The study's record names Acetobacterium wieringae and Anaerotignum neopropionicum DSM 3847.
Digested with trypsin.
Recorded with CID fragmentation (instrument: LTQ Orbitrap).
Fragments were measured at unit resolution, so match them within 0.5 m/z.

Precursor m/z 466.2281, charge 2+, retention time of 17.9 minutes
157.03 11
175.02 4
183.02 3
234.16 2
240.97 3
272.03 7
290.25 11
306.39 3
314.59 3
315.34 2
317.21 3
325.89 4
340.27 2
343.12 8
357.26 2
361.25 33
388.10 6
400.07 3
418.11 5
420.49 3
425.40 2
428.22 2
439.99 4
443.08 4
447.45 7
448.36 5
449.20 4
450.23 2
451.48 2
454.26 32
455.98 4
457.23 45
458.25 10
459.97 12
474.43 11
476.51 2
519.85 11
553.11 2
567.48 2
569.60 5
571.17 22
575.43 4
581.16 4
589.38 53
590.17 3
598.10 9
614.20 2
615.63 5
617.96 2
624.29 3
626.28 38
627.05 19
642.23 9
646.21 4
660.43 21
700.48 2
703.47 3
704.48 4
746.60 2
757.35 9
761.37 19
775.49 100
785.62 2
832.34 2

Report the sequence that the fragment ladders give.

The uncharged mass of the precursor at m/z 466.2281 (2+) is 930.442 Da.

y ladder, starting at 19.018 for water plus a proton, read from the C-terminus:
y2 290.25: +271.23 = maybe D + R; order not shown
y3 361.25: +71.00 = A
y4 474.43: +113.18 = L/I
y5 589.38: +114.95 = D
y6 660.43: +71.05 = A
y7 775.49: +115.06 = D
The gap from the last y ion to the whole peptide (MH+) is 155.96, which corresponds to maybe R, or G + V; order not shown

Beginning at a proton (1.007), read the b ions from the N-terminus:
b ion 157.03: +156.02 = maybe R, or G + V; order not shown
b ion 343.12: +186.09 = maybe W, or A + D, or E + G, or S + V; order not shown
b ion 571.17: +228.05 = maybe D + L/I, or E + V, or M + P, or N + N; order not shown
b ion 642.23: +71.06 = A
b ion 757.35: +115.12 = D
Whole peptide (MH+, less water) minus the last b ion: 156.09 = R

From these steps alone: <gap 156.02>DADLADR. L stands for leucine or isoleucine, which have the same mass.

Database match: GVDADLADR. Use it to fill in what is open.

156.02 Da is GV, whose residues add up to 156.090.
The peptide's calculated mass is 930.441 Da.

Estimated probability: 99%
Annotated peaks: 290.25 y2; 361.25 y3; 474.43 y4; 589.38 y5; 660.43 y6; 775.49 y7; 157.03 b2; 343.12 b4; 571.17 b6; 642.23 b7; 757.35 b8; 624.29 b7-18; 457.23 prec-18(2+)